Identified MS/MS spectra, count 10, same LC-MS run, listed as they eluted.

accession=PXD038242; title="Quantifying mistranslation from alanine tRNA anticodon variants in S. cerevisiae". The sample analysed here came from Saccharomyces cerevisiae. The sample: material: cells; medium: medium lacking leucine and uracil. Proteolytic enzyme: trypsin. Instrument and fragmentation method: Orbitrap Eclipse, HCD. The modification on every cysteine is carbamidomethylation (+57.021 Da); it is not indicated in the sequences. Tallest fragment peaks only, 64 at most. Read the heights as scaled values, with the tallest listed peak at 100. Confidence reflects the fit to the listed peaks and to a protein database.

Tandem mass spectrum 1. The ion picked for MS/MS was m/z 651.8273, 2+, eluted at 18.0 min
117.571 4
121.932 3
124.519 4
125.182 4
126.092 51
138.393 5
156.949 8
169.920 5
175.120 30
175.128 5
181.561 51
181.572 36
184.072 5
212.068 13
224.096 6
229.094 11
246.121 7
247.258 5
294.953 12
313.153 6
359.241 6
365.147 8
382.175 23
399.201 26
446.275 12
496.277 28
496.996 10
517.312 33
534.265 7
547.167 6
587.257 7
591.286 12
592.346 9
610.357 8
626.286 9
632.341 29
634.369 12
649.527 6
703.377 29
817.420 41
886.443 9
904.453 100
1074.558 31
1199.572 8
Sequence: NNK(ac)SNADASALR
Estimated confidence: confident
Precursor mass error: +5.9 ppm
Bonds covered: 9 of 11
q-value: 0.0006
Peak assignments:
126.092: imm K(ac)-NH3
175.120: y1
212.068: b2-NH3
229.094: b2
359.241: y3
382.175: b3-NH3
399.201: b3
446.275: y4
517.312: y5
632.341: y6
703.377: y7
817.420: y8
886.443: y9-H2O
904.453: y9
1074.558: y10

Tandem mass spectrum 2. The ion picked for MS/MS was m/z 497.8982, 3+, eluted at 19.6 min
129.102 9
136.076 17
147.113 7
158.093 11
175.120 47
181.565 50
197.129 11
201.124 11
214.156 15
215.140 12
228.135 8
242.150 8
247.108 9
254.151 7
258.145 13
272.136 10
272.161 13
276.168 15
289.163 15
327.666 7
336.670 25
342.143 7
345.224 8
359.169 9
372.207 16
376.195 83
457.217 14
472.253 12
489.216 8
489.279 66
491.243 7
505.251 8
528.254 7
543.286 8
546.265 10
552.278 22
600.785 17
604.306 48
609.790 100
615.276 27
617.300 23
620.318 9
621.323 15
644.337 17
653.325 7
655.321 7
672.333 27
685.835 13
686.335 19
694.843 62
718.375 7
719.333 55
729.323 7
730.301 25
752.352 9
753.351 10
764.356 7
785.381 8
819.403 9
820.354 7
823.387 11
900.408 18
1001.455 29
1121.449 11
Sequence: ISK(ac)ADDYEHDTR
Estimated confidence: fairly confident
Precursor mass error: +6.0 ppm
Bonds covered: 6 of 11
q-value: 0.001
Peak assignments:
136.076: imm Y
158.093: y1-NH3
175.120: y1
201.124: b2
276.168: y2
336.670: b6 2+
528.254: y4
672.333: b6
820.354: y6
1121.449: y9

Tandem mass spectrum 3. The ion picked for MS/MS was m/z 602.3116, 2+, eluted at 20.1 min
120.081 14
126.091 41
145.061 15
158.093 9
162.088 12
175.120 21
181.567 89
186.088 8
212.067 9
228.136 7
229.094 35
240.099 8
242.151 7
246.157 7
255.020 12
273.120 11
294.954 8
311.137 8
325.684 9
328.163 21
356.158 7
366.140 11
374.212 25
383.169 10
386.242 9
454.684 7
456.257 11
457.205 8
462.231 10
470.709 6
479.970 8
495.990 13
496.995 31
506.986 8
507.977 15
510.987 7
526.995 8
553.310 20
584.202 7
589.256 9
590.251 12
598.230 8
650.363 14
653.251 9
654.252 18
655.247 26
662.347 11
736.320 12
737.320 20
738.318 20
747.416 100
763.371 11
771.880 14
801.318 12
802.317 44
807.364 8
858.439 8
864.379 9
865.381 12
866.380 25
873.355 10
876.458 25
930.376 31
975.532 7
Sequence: NNVEPPPPPSR
Estimated confidence: confident
Precursor mass error: +3.5 ppm
Bonds covered: 7 of 10
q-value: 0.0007
Peak assignments:
158.093: y1-NH3
175.120: y1
212.067: b2-NH3
229.094: b2
311.137: b3-NH3
325.684: y6 2+
328.163: b3
374.212: y7 2+
456.257: y4
457.205: b4
553.310: y5
650.363: y6
747.416: y7
876.458: y8
975.532: y9

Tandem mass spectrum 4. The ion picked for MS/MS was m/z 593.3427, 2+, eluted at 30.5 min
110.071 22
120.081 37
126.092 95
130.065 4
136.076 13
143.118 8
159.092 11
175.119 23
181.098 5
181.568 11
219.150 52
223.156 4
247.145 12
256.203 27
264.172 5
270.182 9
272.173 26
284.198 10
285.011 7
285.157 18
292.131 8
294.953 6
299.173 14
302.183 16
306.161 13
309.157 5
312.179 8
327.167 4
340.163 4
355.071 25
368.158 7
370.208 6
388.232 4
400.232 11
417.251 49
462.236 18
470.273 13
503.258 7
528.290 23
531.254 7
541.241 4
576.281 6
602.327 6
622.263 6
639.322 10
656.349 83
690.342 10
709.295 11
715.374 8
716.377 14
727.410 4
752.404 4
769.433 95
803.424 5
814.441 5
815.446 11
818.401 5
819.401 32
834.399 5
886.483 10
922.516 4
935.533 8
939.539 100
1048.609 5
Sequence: FVK(ac)IQQQPR
Estimated confidence: confident
Precursor mass error: +3.6 ppm
Bonds covered: 7 of 8
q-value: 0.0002
Peak assignments:
120.081: imm F
126.092: imm K(ac)-NH3
143.118: imm K(ac)
175.119: y1
219.150: a2
247.145: b2
256.203: int. K(ac)I-CO
270.182: int. VK(ac)
272.173: y2
284.198: int. K(ac)I
370.208: int. IQQ
400.232: y3
417.251: b3
470.273: y7 2+
528.290: y4
639.322: y5-NH3
656.349: y5
752.404: y6-NH3
769.433: y6
922.516: y7-NH3
939.539: y7

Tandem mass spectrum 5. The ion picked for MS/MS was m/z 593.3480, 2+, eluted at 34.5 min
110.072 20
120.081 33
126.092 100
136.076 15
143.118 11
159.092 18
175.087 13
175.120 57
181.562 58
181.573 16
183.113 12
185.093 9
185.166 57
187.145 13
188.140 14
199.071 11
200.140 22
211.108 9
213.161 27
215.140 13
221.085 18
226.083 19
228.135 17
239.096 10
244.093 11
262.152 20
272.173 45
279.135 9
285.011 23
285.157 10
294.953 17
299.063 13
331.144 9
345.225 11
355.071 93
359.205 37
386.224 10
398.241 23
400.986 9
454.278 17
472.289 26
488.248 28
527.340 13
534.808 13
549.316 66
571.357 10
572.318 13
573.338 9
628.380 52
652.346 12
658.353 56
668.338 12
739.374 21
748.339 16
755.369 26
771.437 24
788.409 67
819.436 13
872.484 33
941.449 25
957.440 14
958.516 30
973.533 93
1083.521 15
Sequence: VLTTIK(ac)SEPR
Estimated confidence: confident
Precursor mass error: +4.2 ppm
Bonds covered: 7 of 9
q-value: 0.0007
Peak assignments:
126.092: imm K(ac)-NH3
143.118: imm K(ac)
175.120: y1
185.166: a2
213.161: b2
272.173: y2
386.224: y6 2+
488.248: y4
534.808: y9-H2O 2+
658.353: y5
771.437: y6
872.484: y7
973.533: y8

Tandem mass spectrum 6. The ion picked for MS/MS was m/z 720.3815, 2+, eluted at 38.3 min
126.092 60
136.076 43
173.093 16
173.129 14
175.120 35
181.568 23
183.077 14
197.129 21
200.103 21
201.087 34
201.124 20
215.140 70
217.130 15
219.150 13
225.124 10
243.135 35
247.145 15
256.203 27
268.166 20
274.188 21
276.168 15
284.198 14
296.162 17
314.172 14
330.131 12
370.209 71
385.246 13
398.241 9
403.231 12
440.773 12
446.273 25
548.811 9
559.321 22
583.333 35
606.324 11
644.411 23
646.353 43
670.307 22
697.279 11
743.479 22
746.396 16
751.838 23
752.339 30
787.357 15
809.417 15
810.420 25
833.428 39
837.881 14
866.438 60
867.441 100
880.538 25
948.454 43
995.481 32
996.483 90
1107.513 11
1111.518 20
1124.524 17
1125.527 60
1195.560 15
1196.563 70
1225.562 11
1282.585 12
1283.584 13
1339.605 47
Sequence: DLDSEHVSK(ac)IVR
Estimated confidence: fairly confident
Precursor mass error: +4.7 ppm
Bonds covered: 7 of 11
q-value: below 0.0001
Peak assignments:
126.092: imm K(ac)-NH3
175.120: y1
201.124: a2
274.188: y2
440.773: y7 2+
548.811: y9 2+
606.324: y10 2+
644.411: y5
697.279: b6
743.479: y6
880.538: y7

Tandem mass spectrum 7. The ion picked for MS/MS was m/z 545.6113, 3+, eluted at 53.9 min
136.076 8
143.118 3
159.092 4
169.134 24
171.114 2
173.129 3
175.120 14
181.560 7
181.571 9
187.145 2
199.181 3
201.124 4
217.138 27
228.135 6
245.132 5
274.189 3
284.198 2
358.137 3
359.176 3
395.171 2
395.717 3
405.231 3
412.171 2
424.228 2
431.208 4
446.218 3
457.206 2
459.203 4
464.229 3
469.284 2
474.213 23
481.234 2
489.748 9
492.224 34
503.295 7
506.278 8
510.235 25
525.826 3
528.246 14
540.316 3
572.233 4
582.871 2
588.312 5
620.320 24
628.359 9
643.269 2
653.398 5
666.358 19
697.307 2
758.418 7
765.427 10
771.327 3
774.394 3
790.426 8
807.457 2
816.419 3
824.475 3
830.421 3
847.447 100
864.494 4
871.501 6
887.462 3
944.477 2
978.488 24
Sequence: NQDVDAQVVYNTLR
Estimated confidence: fairly confident
Precursor mass error: +3.7 ppm
Bonds covered: 9 of 13
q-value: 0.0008
Peak assignments:
136.076: imm Y
175.120: y1
358.137: b3
457.206: b4
503.295: y4
572.233: b5
643.269: b6
666.358: y5
765.427: y6
771.327: b7
864.494: y7

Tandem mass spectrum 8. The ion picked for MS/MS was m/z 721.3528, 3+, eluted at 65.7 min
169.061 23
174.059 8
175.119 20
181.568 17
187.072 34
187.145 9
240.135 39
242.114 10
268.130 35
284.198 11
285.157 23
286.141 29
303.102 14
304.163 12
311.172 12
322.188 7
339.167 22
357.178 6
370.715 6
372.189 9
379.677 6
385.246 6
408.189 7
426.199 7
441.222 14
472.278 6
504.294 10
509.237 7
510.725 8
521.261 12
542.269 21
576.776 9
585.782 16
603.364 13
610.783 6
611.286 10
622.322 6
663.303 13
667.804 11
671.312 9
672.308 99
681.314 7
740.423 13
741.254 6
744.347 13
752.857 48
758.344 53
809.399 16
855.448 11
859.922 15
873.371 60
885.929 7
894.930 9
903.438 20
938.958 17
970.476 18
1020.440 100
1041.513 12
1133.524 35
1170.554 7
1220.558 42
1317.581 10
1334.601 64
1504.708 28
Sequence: EGVASTIK(ac)NSLFDSETHER
Estimated confidence: confident
Precursor mass error: +3.6 ppm
Bonds covered: 17 of 18
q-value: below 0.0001
Peak assignments:
169.061: b2-H2O
175.119: y1
187.072: b2
268.130: b3-H2O
284.198: int. IK(ac)
285.157: int. K(ac)N
286.141: b3
304.163: y2
339.167: b4-H2O
357.178: b4
372.189: int. K(ac)NS
379.677: y6 2+
385.246: int. TIK(ac)
426.199: b5-H2O
441.222: y3
472.278: int. STIK(ac)
510.725: y8 2+
542.269: y4
610.783: y10 2+
667.804: y11 2+
671.312: y5
744.347: y12-NH3 2+
752.857: y12 2+
758.344: y6
809.399: y13 2+
859.922: y14 2+
873.371: y7
894.930: y15-NH3 2+
903.438: y15 2+
938.958: y16 2+
1020.440: y8
1133.524: y9
1220.558: y10
1317.581: y11-NH3
1334.601: y11
1504.708: y12

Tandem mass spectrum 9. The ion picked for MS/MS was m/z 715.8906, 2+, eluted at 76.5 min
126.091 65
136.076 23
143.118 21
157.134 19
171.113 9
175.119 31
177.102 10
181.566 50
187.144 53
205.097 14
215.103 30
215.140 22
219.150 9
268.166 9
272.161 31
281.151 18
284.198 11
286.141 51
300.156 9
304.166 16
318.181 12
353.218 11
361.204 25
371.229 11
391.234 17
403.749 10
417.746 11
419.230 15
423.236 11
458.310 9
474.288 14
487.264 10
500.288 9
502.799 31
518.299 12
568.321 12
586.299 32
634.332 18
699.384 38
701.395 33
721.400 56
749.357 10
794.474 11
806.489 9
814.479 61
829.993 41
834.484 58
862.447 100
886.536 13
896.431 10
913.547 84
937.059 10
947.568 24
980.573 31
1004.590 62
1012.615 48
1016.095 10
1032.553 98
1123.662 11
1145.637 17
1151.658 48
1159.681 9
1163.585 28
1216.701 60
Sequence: VDAIK(ac)YIYTFR
Estimated confidence: confident
Precursor mass error: +4.3 ppm
Bonds covered: 8 of 10
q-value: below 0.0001
Peak assignments:
126.091: imm K(ac)-NH3
136.076: imm Y
143.118: imm K(ac)
175.119: y1
215.103: b2
286.141: b3
300.156: int. DAI
423.236: y3
518.299: int. AIK(ac)Y
586.299: y4
699.384: y5
862.447: y6
1032.553: y7
1145.637: y8

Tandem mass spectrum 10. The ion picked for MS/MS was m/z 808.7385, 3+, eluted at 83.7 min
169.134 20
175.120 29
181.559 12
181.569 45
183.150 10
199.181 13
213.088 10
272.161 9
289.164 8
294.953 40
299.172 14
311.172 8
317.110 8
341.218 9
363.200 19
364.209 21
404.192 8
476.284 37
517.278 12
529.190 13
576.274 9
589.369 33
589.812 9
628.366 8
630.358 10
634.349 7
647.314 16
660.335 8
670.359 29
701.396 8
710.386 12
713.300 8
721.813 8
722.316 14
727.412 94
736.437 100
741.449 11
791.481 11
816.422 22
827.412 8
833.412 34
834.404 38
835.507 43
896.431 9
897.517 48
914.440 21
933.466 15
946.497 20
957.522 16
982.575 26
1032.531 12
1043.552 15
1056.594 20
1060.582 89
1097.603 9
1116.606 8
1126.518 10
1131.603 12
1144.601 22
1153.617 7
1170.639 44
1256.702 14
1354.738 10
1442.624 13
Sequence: ISIDHFNSPDSNDFVFLLSTR
Estimated confidence: confident
Precursor mass error: +7.4 ppm
Bonds covered: 11 of 20
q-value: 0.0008
Peak assignments:
175.120: y1
317.110: int. DSN
363.200: y3
476.284: y4
529.190: int. PDSND
589.369: y5
713.300: b13-NH3 2+
721.813: b13 2+
736.437: y6
827.412: b7
835.507: y7
896.431: b8-H2O
914.440: b8
982.575: y8
1097.603: y9
1126.518: b10
1442.624: b13